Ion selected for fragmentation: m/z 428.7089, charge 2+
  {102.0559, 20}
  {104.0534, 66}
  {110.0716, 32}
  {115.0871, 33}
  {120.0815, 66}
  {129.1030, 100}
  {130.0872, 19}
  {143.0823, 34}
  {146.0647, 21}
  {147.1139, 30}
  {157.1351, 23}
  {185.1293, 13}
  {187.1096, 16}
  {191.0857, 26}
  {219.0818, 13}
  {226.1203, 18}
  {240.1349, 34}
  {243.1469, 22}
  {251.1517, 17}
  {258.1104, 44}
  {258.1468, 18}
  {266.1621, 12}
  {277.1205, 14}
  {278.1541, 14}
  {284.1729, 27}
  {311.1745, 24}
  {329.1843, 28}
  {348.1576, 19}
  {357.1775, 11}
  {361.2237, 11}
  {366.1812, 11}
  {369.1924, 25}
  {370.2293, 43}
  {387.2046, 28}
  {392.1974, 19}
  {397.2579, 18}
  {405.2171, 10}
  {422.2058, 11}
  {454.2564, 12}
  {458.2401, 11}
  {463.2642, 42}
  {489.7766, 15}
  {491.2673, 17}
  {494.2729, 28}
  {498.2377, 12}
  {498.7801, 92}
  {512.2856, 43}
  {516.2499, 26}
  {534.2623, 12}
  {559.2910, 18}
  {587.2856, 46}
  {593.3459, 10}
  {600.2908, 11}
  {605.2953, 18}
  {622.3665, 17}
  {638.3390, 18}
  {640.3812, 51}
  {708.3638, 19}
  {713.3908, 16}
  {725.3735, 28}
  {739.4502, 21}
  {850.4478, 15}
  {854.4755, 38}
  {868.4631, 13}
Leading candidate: MSFVNKM, probability 80%
Observed mass: 855.403 Da
Ion assignments:
* 120.0815 = F immonium
* 104.0534 = M immonium
* 725.3735 = y6
* 191.0857 = a2
* 392.1974 = y3
* 638.3390 = y5
* 491.2673 = y4
* 278.1541 = y2
* 219.0818 = b2

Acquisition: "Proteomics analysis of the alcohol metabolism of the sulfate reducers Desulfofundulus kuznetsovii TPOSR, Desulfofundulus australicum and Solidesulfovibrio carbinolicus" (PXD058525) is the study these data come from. Conditions of this sample: material: cells; genotype: wild type; treatment: electron donor: ethanol; dose: 20 mM; medium: sulfate basal medium with cobalt and vitamin B12; time: mid-exponential phase. enzyme=trypsin. The mass spectrometer used was Orbitrap Exploris 480, with HCD as the fragmentation method.